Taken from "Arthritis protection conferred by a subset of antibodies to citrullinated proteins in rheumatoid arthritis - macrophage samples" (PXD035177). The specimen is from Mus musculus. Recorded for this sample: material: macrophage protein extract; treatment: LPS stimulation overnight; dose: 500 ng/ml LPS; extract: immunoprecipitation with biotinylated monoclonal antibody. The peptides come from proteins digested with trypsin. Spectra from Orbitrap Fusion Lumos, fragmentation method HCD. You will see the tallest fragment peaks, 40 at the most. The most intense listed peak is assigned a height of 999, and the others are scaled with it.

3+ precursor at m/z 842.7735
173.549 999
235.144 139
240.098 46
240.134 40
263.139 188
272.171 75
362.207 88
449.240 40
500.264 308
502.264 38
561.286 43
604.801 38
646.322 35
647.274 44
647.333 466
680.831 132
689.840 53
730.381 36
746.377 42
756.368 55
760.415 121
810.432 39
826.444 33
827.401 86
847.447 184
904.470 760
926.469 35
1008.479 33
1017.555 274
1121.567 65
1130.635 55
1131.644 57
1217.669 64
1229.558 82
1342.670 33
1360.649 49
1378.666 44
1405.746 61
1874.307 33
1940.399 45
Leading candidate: YVVSAGSLC(+57.02)ALSTSLLGSIFPMPR
Estimated confidence: probable
Modifications: carbamidomethylation on C9
Monoisotopic mass: 2525.3022 Da
Mass error: -1.4 ppm
Intensity explained: 61%
Precursor neutral mass: 2525.299 Da
Residues the ladder does not order: Y1-V2, A5-A10, S12-T13, P21-M22, P23-R24
Explained peaks:
a2	235.144
b2	263.139
y2	272.171
b3	362.207
b4	449.240
y4	500.264
b5-H2O	502.264
b7-H2O	646.322
y5	647.333
y6	760.415
y7	847.447
y8	904.470
b10	1008.479
y9	1017.555
b11	1121.567
y10	1130.635
y10 13C	1131.644
y11	1217.669
b14-H2O	1378.666
y13	1405.746